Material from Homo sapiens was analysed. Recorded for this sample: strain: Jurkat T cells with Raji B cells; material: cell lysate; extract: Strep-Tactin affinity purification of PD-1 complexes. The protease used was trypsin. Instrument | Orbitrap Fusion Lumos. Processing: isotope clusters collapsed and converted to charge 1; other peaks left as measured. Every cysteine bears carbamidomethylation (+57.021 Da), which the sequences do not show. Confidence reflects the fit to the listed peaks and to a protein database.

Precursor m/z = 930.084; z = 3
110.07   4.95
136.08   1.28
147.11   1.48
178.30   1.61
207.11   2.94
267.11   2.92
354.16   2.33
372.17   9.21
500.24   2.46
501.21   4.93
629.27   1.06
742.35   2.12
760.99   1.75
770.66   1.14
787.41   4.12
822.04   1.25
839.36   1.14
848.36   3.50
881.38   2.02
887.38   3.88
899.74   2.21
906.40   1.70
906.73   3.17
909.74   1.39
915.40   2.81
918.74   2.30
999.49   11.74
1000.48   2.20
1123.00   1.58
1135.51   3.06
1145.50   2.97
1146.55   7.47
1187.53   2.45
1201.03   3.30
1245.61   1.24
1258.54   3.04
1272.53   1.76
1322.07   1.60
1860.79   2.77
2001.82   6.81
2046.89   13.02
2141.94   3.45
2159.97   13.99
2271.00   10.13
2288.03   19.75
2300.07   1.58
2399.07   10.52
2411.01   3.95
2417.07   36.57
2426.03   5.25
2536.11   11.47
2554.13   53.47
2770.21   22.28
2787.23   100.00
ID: AYHEQLSVAEITNACFEPANQMVK plus a calcium ion in place of two protons (+37.947 Da), site not determined - 40%
Assignments:
  2554.13 y22
  2417.07 y21
  2288.03 y20
  2159.97 y19
  2046.89 y18
  999.49 b9
  2536.11 y22-H2O
  2399.07 y21-H2O
  2271.00 y20-NH3
  372.17 b3
  2001.82 b17
  110.07 H immonium
  501.21 b4
  787.41 y7
  906.73 y23^3 isotope
  1135.51 y20-H2O^2
  207.11 a2
  267.11 internal HE
  1860.79 y16
  500.24 b9^2
  354.16 b3-H2O
  742.35 b6
  906.40 y23^3
  147.11 y1
  136.08 Y immonium
  629.27 b5